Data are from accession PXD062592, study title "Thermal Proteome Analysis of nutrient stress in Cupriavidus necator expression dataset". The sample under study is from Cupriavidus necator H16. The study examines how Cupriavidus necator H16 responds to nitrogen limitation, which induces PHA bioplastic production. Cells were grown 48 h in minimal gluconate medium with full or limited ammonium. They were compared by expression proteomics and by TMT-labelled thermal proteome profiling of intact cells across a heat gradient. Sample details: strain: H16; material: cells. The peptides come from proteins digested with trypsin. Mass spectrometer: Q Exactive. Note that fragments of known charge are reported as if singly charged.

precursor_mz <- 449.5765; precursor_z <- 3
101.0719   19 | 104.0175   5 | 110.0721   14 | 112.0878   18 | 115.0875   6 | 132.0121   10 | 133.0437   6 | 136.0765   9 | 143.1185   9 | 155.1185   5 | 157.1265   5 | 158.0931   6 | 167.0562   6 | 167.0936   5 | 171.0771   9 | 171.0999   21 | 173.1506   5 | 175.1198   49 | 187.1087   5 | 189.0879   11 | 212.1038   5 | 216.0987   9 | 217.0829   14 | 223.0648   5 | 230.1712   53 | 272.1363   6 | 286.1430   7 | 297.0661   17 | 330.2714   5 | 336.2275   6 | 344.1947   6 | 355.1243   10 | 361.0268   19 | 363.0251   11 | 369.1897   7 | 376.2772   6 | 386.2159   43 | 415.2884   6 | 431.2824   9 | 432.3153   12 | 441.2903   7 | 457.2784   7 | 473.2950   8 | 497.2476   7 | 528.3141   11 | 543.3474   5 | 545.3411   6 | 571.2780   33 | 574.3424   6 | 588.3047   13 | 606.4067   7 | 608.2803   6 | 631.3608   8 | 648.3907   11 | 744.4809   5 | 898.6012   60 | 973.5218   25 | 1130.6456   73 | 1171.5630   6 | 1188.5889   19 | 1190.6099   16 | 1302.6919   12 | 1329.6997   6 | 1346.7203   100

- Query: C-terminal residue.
  R, arginine.

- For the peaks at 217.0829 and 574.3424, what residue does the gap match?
  The two peaks differ by 357.2595; this matches lysine (K) with a TMT 6/10/11-plex tag, residue mass 357.2579.

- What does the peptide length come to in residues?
  The peptide has 9 residues.

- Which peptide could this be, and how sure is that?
  TDK(tmt)GQPC(cam)RR
Certainty: 98%

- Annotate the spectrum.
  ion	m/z
p	1346.7203
y7	1130.6456
intact tag	230.1712
y1	175.1198
y4-NH3	571.2780
imm. Q	101.0719
imm. R-NH3	112.0878
b2	217.0829
y4	588.3047
a2	189.0879
b4	631.3608
y4-NH3 2+	286.1430
imm. C(cam)	133.0437
y1-NH3	158.0931
b3	574.3424
int K(tmt)GQ	543.3474

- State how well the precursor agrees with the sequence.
  Against the calculated m/z of 449.5769, the error is -0.8 ppm.

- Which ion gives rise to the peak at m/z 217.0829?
  m/z: 217.0829 | Ion: b2 | Description: the first 2 residues (TD), charge 1+

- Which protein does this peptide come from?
  Surface antigen domain-containing protein (H16_B1227, Q0K1V7), residues 102 to 110.

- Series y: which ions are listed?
  y1, y4 and y7.